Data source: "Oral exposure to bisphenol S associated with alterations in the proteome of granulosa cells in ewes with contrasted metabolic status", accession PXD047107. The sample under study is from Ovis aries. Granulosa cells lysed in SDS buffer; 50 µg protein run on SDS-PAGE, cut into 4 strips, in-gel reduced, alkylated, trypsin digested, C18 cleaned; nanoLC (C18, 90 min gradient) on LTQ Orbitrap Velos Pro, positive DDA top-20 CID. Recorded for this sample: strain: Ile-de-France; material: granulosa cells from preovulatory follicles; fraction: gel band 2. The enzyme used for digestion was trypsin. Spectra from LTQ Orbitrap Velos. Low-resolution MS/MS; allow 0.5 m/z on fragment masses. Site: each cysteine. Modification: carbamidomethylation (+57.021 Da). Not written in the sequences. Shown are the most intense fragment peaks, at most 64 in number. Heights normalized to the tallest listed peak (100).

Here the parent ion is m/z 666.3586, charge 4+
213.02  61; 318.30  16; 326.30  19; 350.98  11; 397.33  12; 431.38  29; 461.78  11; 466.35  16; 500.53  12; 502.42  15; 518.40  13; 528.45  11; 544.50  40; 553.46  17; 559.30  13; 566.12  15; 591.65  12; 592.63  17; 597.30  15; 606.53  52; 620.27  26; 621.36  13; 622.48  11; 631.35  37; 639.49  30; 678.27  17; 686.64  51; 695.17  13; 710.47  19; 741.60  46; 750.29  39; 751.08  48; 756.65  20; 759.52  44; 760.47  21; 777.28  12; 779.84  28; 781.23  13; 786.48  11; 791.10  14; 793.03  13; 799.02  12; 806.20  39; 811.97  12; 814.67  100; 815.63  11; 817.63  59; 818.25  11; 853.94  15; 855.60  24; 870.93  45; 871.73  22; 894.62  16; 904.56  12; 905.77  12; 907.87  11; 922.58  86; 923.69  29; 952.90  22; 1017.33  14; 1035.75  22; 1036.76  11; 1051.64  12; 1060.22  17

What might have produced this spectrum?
{"VLIAFSQYLQQCPFDEHVKLVK": "confident, 99%"}

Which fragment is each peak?
606.53 (y10 2+), 686.64 (y11 2+), 750.29 (y12 2+), 814.67 (y13 2+), 870.93 (y14 2+), 952.90 (y15 2+), 1060.22 (y17 2+), 817.63 (y20 3+), 213.02 (b2), 326.30 (b3), 397.33 (b4), 544.50 (b5), 631.35 (b6), 759.52 (b7), 922.58 (b8), 1035.75 (b9), 904.56 (b8-H2O), 741.60 (y12-H2O 2+ or b7-H2O), 760.47 (b7 isotope), 923.69 (b8 isotope), 1036.76 (b9 isotope)